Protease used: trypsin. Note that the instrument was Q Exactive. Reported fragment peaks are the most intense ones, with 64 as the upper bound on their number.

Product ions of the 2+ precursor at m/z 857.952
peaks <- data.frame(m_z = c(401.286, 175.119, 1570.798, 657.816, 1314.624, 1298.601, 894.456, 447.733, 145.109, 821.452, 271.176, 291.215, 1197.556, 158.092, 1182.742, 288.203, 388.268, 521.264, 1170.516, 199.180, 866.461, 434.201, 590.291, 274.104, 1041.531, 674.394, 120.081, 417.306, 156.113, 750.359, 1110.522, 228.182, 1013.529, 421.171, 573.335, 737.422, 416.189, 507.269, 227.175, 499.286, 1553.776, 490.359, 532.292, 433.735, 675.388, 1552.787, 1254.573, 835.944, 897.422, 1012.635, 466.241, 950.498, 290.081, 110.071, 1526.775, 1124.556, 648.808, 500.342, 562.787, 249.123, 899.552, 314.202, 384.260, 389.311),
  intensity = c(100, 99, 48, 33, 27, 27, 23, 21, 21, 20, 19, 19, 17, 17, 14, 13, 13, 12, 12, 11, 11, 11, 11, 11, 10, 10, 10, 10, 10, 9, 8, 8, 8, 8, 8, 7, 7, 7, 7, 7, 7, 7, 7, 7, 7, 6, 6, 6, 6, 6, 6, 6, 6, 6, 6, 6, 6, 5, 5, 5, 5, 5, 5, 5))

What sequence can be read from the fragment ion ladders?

The precursor ion (m/z 857.952, charge 2+) has a neutral mass of 1713.889 Da.

Beginning at water plus a proton (19.018), read the y ions from the C-terminus:
y1 175.119: +156.101 = R
y2 288.203: +113.084 = L/I
y3 401.286: +113.083 = L/I
y5 573.335: +172.049 = a gap, perhaps D + G
y7 821.452: +248.117 = a gap, perhaps F + T
y8 950.498: +129.046 = E
y9 1110.522: +160.024 = C(+57.02)
y10 1197.556: +87.034 = S
y11 1298.601: +101.045 = T
Going from the last y ion to the whole peptide (MH+): 416.30 = K(+144.10) with the terminal +144.10

The b ions, taken from the N-terminus, build up from a proton (1.007):
b1 417.306: +416.299 = K(+144.10) with the terminal +144.10
b ion 894.456: +477.150 = residues left unassigned
b ion 1041.531: +147.075 = F
b ion 1314.624: +273.093 = a gap, perhaps S + W
Last b ion to MH+ minus water: 382.26 = residues left unassigned

Joining the ladders at b 1041.531 and y 573.335: 101.04 = T

Sequence with mass gaps: [iTRAQ4plex]-K[iTRAQ4plex]TSC[Carbamidomethyl]EFT<gap 172.049>LLR. Leu and Ile weigh the same, so both are written L.

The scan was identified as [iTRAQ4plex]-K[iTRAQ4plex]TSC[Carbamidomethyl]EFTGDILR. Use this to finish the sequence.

GD weighs 172.048, for the gap of 172.049.
Its calculated mass is 1713.896 Da, and the precursor gives 1713.889.

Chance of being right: 99%
Marked peaks:
imm F	120.081
cleaved tag	145.109
y1-NH3	158.092
y1	175.119
int IL-CO	199.180
int IL	227.175
int FT	249.123
y2-NH3	271.176
int TGD	274.104
y2	288.203
int C[Carbamidomethyl]E	290.081
y3-NH3	384.260
a1	389.311
y3	401.286
b1	417.306
int FTGD	421.171
a2	490.359
y4-NH3	499.286
b2-H2O	500.342
b6^2	521.264
b7-H2O^2	562.787
y5	573.335
b9-H2O^2	648.808
b9^2	657.816
y7	821.452
a5	866.461
b5	894.456
y8	950.498
a6	1013.529
b6	1041.531
y9	1110.522
b7-H2O	1124.556
y10	1197.556
y11	1298.601
b9	1314.624